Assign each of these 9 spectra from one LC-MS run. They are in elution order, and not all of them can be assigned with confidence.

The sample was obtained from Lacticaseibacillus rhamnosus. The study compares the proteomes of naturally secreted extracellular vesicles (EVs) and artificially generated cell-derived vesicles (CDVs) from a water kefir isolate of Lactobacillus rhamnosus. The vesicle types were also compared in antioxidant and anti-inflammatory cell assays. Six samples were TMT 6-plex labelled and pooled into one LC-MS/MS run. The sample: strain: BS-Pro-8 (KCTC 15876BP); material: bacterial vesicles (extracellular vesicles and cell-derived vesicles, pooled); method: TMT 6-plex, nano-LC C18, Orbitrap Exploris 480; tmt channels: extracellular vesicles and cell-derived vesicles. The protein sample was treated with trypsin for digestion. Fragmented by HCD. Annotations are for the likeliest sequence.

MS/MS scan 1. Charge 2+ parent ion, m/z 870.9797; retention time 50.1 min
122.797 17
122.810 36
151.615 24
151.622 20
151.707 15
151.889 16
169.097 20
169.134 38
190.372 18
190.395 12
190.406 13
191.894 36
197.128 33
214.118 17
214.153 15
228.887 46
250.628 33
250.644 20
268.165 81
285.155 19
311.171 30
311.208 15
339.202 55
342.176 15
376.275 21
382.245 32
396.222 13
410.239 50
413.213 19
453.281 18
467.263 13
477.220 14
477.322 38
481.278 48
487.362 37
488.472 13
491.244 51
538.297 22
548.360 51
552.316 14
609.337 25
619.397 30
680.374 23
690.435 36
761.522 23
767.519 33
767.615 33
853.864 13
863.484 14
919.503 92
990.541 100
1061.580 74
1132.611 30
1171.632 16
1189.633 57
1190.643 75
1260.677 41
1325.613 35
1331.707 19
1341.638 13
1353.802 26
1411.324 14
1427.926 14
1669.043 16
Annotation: y1 +K[TMT6plex] = 376.275 | y2 +T = 477.322 | y3 +A = 548.360 | y4 +A = 619.397 | y5 +A = 690.435 | y8 +GGD = 919.503 | y9 +A = 990.541 | y10 +A = 1061.580 | y11 +A = 1132.611 | y12 +G = 1189.633 | y13 +A = 1260.677 | y14 +A = 1331.707 | b3 +AAA = 214.118 | b4 +P = 311.171 | b5 +V = 410.239 | b6 +A = 481.278 | b7 +A = 552.316 | b8 +G = 609.337 | b9 +A = 680.374 | y12-H2O = 1171.632 | a5 = 382.245 | a6 = 453.281 | internal AP = 169.097 | internal PV-CO = 169.134 | internal PV = 197.128 | internal APV = 268.165 | internal AAPV = 339.202 | internal PVAAG = 396.222 | internal PVAAGA = 467.263 | y12 isotope = 1190.643
Assignment: AAAPVAAGAAAGGDAAATK[TMT6plex]
Match confidence: almost certain, 99%
Monoisotopic mass: 1739.9369 Da; Bond coverage: 14 of 18; Observed mass: 1739.945 Da

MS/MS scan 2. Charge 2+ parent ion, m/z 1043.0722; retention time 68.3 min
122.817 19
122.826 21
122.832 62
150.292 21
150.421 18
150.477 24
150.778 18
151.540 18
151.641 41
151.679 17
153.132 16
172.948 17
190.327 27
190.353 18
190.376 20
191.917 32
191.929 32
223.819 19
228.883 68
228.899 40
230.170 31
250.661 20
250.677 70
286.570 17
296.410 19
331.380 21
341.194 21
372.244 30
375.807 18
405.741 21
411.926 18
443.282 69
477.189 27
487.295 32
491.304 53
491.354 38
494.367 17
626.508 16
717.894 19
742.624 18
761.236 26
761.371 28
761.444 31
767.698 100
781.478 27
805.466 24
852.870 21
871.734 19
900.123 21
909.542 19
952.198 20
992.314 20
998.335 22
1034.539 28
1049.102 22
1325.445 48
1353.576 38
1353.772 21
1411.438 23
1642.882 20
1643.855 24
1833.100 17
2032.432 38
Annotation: y2 +K[TMT6plex]D = 491.304 | y6 = 805.466 | y9 +GGD = 1034.539 | y17 = 1642.882 | b2 +[TMT6plex]-AA = 372.244 | b3 +A = 443.282 | b7 = 781.478 | b9 +GA = 909.542 | intact tag = 230.170
Assignment: [TMT6plex]-AAAPVAAGAAAGGDAAATK[TMT6plex]D
Match confidence: more likely than not, 75%
Observed mass: 2084.130 Da

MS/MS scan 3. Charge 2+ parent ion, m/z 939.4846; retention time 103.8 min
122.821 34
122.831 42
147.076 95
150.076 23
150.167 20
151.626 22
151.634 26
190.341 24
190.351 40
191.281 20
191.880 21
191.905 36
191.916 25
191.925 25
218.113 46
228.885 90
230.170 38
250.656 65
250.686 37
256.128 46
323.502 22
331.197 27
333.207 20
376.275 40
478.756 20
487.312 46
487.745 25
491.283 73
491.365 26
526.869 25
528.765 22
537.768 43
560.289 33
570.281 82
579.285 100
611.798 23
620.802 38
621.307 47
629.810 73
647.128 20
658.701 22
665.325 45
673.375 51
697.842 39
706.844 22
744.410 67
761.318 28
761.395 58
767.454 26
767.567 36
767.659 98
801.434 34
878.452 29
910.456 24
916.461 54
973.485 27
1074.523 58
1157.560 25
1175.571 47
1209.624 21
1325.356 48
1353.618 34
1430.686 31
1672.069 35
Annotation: y1 +Q = 147.076 | y2 +A = 218.113 | y3 +L = 331.197 | b3 +[TMT6plex]-TND = 560.289 | b4 +I = 673.375 | b5 +A = 744.410 | b6 +G = 801.434 | b7 +D = 916.461 | b8 +G = 973.485 | b9 +T = 1074.523 | b10 +T = 1175.571 | b10-H2O = 1157.560 | b13-H2O = 1430.686 | intact tag = 230.170
Assignment: [TMT6plex]-TNDIAGDGTTTATVLAQ
Match confidence: almost certain, 99%
Monoisotopic mass: 1876.9581 Da; Bond coverage: 11 of 16; Observed mass: 1876.955 Da; Peptide ends: one end was not made by the enzyme

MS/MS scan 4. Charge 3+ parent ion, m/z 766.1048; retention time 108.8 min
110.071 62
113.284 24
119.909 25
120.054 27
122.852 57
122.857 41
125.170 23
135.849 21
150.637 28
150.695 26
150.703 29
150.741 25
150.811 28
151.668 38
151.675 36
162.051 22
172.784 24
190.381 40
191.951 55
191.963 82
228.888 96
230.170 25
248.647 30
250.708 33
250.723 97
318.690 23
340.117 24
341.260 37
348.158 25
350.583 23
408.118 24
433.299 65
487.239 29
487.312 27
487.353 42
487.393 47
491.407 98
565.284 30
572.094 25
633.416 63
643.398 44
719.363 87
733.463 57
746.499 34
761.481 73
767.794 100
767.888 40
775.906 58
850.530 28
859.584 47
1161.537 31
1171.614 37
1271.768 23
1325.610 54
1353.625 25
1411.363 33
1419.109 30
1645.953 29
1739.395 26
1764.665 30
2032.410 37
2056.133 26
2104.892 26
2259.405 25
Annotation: y2 +GK[TMT6plex] = 433.299 | y4 +SI = 633.416 | y5 +I = 746.499 | y6 +L = 859.584 | b5 = 643.398 | b10 = 1171.614 | b12++ +HE = 719.363 | b13++ +L = 775.906 | H immonium = 110.071 | intact tag = 230.170
Assignment: [TMT6plex]-ATIGAVGN[Deamidated]EQHELISIGK[TMT6plex]
Match confidence: about even, 45%
Competing matches: [TMT6plex]-ATIGAVGNEQ[Deamidated]HELISIGK[TMT6plex] (less likely, 30%)
Observed mass: 2295.293 Da

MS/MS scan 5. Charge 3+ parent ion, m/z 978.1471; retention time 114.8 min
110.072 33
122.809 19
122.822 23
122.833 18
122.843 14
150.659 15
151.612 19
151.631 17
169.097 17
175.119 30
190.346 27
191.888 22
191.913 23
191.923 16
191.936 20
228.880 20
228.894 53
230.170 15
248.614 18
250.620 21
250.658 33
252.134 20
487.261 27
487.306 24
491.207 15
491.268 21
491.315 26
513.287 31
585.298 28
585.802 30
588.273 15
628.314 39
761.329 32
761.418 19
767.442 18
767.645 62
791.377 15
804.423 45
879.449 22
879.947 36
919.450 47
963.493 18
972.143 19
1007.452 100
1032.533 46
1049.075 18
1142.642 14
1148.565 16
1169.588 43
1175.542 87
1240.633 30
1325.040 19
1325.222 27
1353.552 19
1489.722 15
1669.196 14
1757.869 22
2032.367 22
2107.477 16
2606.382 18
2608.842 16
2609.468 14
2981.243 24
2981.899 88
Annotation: y1 +R = 175.119 | y7 = 804.423 | y8 +D = 919.450 | y9 +L = 1032.533 | y10 +H = 1169.588 | y10++ = 585.298 | y11 +A = 1240.633 | y16 = 1757.869 | y16++ = 879.449 | y18++ +PA = 963.493 | b3 +[TMT6plex]-PAD = 513.287 | b4 +D = 628.314 | b5 +Y = 791.377 | b7 +TD = 1007.452 | b9 +PA = 1175.542 | p-H2O+++ = 972.143 | H immonium = 110.072 | intact tag = 230.170 | y10++ isotope = 585.802 | y16++ isotope = 879.947
Assignment: [TMT6plex]-PADDYTDPAPATTFAHLDATTNLER
Match confidence: highly likely, 90%
Monoisotopic mass: 2931.4089 Da; Bond coverage: 11 of 24; Observed mass: 2931.419 Da; Peptide ends: one end was not made by the enzyme

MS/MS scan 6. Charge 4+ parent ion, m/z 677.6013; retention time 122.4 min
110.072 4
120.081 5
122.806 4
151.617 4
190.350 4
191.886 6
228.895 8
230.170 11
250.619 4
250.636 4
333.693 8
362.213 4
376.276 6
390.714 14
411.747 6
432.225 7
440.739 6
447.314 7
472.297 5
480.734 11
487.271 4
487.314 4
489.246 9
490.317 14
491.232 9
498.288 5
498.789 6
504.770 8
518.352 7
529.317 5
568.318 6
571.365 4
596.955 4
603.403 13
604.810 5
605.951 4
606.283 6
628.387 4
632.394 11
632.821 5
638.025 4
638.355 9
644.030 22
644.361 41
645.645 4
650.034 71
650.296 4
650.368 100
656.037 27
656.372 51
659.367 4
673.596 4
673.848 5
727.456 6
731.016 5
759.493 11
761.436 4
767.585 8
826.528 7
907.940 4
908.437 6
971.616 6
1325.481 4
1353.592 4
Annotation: y1 +K[TMT6plex] = 376.276 | y2 +A = 447.314 | y3 +A = 518.352 | y4 +N = 632.394 | y14++ = 907.940 | b3 +[TMT6plex]-LGE = 529.317 | b4++ +H = 333.693 | b5++ +N = 390.714 | b7++ +ID = 504.770 | H immonium = 110.072 | F immonium = 120.081 | intact tag = 230.170 | y14++ isotope = 908.437
Assignment: [TMT6plex]-LGEHNIDVLEGNEQFINAAK[TMT6plex] plus a calcium ion in place of two protons (+37.947 Da), site not determined
Match confidence: about even, 40%
Observed mass: 2706.376 Da

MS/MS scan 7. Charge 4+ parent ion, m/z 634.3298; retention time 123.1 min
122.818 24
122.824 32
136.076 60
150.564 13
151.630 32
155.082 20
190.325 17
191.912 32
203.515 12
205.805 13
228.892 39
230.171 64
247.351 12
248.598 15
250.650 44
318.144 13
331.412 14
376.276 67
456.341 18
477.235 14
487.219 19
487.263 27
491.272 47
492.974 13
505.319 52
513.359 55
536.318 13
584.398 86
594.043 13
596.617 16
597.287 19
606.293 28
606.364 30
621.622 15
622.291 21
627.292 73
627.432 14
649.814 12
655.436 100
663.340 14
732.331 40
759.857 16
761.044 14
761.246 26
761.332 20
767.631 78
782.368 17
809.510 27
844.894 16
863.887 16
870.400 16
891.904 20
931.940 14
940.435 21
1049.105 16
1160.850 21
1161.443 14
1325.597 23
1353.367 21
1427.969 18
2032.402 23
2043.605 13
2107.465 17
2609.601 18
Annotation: y1 +K[TMT6plex] = 376.276 | y2 +E = 505.319 | y3 +T = 606.364 | y9++ = 622.291 | y11++ +GY = 732.331 | y14++ +GYV = 891.904 | y15++ +P = 940.435 | b2 +[TMT6plex]-LI = 456.341 | b3 +G = 513.359 | b4 +A = 584.398 | b5 +A = 655.436 | b7 +PG = 809.510 | internal PGY = 318.144 | Y immonium = 136.076 | intact tag = 230.171
Assignment: [TMT6plex]-LIGAAPGYVGYDEGGQLTEK[TMT6plex] with a potassium ion in place of a proton (+37.956 Da); the site is not settled
Match confidence: highly likely, 90%
Observed mass: 2533.290 Da

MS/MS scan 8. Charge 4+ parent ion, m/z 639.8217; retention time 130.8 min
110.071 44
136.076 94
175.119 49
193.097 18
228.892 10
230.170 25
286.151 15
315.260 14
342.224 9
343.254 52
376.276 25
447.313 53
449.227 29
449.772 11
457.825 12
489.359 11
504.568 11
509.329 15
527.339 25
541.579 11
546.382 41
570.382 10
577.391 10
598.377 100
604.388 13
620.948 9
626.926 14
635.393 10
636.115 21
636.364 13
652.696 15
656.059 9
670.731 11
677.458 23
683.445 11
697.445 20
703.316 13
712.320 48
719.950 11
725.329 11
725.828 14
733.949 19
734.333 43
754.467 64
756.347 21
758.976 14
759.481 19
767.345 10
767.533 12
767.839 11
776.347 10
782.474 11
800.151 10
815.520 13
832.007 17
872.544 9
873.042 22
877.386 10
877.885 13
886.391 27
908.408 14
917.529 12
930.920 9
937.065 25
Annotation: y1 +R = 175.119 | y13++ = 756.347 | b1 +[TMT6plex]-I = 343.254 | b3 +PS = 527.339 | b4 +A = 598.377 | b5 +V = 697.445 | b6 +G = 754.467 | b7 +Y = 917.529 | y2-H2O = 286.151 | b3-H2O = 509.329 | a1 = 315.260 | a4 = 570.382 | Y immonium = 136.076 | intact tag = 230.170
Assignment: [TMT6plex]-IPSAVGYQPTLATEMGQLQER and a calcium ion in place of two protons (+37.947 Da), position not fixed by the fragments
Match confidence: about even, 40%
Observed mass: 2555.258 Da

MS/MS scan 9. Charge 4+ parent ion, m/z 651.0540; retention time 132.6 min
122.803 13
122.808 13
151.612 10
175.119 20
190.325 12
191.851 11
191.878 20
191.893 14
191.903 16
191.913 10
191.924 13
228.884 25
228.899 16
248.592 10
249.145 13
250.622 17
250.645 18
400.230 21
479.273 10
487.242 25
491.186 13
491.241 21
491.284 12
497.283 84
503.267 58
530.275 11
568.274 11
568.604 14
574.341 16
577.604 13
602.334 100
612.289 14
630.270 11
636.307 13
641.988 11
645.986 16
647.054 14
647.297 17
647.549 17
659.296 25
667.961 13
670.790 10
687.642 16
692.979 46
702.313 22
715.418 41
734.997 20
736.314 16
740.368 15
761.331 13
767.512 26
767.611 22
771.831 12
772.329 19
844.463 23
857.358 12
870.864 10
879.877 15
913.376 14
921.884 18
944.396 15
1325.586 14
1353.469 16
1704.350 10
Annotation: y1 +R = 175.119 | y4 +PGA = 400.230 | y5 +P = 497.283 | y5++ = 249.145 | y12++ = 670.790 | y13++ +M = 736.314 | y14++ +A = 771.831 | b3 +[TMT6plex]-ESG = 503.267 | b4 +V = 602.334 | b5 +L = 715.418 | b6 +E = 844.463 | y16-NH3++ = 870.864 | a4 = 574.341 | y14++ isotope = 772.329
Assignment: [TMT6plex]-ESGVLENTAMVFGQMNEPPGAR + a calcium ion in place of two protons (+37.947 Da) (site open)
Match confidence: about even, 40%
Observed mass: 2600.187 Da